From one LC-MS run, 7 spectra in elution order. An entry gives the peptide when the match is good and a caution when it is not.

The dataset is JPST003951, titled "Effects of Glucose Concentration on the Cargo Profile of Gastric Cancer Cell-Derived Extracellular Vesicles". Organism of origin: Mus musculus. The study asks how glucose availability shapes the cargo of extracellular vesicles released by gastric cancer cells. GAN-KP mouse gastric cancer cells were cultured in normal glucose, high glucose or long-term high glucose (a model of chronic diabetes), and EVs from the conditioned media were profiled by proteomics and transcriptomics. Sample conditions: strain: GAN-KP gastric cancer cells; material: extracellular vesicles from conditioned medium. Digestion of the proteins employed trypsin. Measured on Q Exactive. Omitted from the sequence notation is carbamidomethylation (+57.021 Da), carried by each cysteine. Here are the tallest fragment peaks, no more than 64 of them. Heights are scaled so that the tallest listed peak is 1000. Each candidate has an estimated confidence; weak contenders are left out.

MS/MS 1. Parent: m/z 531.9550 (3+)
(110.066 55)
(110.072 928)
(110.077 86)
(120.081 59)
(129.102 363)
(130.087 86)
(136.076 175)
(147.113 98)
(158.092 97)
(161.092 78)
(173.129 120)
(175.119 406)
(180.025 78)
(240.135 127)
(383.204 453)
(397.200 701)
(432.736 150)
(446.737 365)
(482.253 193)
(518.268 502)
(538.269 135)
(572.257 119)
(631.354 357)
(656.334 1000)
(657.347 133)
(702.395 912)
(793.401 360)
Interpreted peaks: 175.119 = y1, 518.268 = y6, 631.354 = y7, 702.395 = y8, 656.334 = b5, 793.401 = b6, 397.200 = b6^2, 446.737 = b7^2, 482.253 = b8^2, 158.092 = y1-NH3, 110.072 = immonium H
Interpretation: ERELQHVALGGAGTR (90%)
PTMs: none | Monoisotopic mass: 1592.8383 Da | Mass error: +3.1 ppm | Observed mass: 1592.843 Da

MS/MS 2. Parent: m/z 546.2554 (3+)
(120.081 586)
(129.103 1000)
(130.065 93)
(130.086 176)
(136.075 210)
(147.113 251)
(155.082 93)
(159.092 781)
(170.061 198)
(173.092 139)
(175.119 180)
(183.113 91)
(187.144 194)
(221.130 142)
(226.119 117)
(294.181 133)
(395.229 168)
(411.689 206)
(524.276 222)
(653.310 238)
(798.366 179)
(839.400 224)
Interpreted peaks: 147.113 = y1, 294.181 = y2, 395.229 = y3, 524.276 = y4, 653.310 = y5, 839.400 = y6, 798.366 = b8, 129.103 = y1-H2O, 130.086 = y1-NH3, 411.689 = y6-NH3^2, 173.092 = a2, 155.082 = PG internal, 226.119 = PGA internal, 120.081 = immonium F, 159.092 = immonium W
Interpretation: AEKDEPGAWEETFK (90%)
PTMs: none | Monoisotopic mass: 1635.7417 Da | Mass error: +1.7 ppm | Organism: Mus musculus | Observed mass: 1635.744 Da

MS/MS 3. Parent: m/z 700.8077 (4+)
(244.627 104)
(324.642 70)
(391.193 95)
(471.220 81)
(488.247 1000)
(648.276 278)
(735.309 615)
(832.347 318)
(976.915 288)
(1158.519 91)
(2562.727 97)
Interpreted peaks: 391.193 = y3, 488.247 = y4, 244.627 = y4^2, 648.276 = y5, 324.642 = y5^2, 735.309 = y6, 976.915 = b16^2, 471.220 = y4-NH3
Interpretation: AAFPLHDCRFNYESEDISCPSER (60%)
Observed mass: 2799.202 Da

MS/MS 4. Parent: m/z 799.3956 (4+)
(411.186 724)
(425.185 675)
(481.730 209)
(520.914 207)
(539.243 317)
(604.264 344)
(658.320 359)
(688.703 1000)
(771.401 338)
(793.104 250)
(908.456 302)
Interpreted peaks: 658.320 = y6, 771.401 = y7, 908.456 = y8, 425.185 = b7^2, 481.730 = b8^2, 539.243 = b9^2
Interpretation: YGGRDYHLDEFEANKILHQHLGAPEER (60%)
Observed mass: 3193.553 Da

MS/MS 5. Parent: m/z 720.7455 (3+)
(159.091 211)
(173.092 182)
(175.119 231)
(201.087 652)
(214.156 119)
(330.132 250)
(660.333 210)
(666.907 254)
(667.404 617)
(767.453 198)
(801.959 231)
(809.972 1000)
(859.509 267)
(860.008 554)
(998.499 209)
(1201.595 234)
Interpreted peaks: 175.119 = y1, 666.907 = y12^2, 809.972 = y15^2, 859.509 = y16^2, 201.087 = b2, 330.132 = b3, 173.092 = a2
Interpretation: AEELVNTAPLTGVPQRIPVR (90%)
PTMs: none | Monoisotopic mass: 2159.2063 Da | Mass error: +3.9 ppm | Organism: Mus musculus | Observed mass: 2159.215 Da

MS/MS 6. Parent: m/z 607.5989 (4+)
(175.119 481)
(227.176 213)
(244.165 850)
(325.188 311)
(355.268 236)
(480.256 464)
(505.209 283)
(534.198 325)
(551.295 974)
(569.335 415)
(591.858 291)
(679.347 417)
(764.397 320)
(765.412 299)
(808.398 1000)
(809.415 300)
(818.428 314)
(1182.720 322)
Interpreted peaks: 175.119 = y1, 480.256 = y4, 551.295 = y5, 679.347 = y6, 808.398 = y7, 355.268 = b3, 1182.720 = b11, 591.858 = b11^2, 227.176 = II internal, 325.188 = PLN internal
Interpretation: KIIAKGEELLSPLNLEQAAYAR (90%)
PTMs: none | Monoisotopic mass: 2426.3533 Da | Mass error: +5.4 ppm | Organism: Mus musculus | Observed mass: 2426.366 Da

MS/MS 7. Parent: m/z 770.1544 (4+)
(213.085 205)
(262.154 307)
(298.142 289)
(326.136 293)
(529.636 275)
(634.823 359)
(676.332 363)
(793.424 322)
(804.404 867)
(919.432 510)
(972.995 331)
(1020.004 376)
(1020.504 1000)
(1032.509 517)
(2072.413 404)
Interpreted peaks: 262.154 = y2, 676.332 = y6, 804.404 = y7, 919.432 = y8, 1032.509 = y9, 634.823 = y11^2, 1020.004 = y17^2, 326.136 = b3-H2O
Interpretation: (ac)-ATEEAIIRIPPYHYIHVLDQNSNVSR (90%)
PTMs: acetylation on the N-terminus | Monoisotopic mass: 3076.5730 Da | Mass error: +5.0 ppm | Organism: Mus musculus | Observed mass: 3076.588 Da